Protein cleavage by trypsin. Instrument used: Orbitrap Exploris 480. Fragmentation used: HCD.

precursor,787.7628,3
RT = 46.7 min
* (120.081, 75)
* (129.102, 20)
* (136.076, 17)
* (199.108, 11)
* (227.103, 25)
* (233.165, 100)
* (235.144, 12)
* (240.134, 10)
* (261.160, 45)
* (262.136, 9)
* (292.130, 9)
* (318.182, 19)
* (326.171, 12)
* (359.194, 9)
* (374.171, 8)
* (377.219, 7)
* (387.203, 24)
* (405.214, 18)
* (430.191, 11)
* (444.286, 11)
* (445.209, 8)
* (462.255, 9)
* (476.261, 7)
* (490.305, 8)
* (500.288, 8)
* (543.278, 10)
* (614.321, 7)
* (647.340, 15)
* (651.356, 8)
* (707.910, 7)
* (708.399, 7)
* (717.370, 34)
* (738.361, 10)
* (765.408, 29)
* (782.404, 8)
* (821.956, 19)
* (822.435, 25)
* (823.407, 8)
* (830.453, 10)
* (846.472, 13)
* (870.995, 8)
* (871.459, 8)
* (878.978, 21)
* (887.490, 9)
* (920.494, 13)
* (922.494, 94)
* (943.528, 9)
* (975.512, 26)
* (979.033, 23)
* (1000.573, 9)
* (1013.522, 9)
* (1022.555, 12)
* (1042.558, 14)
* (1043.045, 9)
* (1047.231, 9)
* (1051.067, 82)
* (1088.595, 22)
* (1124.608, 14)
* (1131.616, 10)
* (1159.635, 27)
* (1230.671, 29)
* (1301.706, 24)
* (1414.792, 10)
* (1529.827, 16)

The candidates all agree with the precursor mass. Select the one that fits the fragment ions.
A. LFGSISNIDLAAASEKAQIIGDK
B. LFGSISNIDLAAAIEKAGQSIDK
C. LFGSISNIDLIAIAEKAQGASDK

It is B, LFGSISNIDLAAAIEKAGQSIDK. Matched b and y ion counts: 21 for A, 25 for B and 17 for C.

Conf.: high
Fragment matches:
120.081  Imm-F
129.102  y1-H2O
233.165  a2
261.160  b2
262.136  y2
292.130  int(FGS)
318.182  b3
377.219  a4
387.203  b4-H2O
405.214  b4
430.191  int(SNID)
462.255  y4
500.288  b5-H2O
647.340  y6
651.356  y13^2+
707.910  y14^2+
765.408  y15^2+
821.956  y16^2+
846.472  y8
878.978  y17^2+
922.494  y18^2+
975.512  y9
979.033  y19^2+
1022.555  y20^2+
1042.558  b10-H2O
1051.067  y21^2+
1088.595  y10
1124.608  y22^2+
1131.616  b11
1159.635  y11
1230.671  y12
1301.706  y13
1414.792  y14
1529.827  y15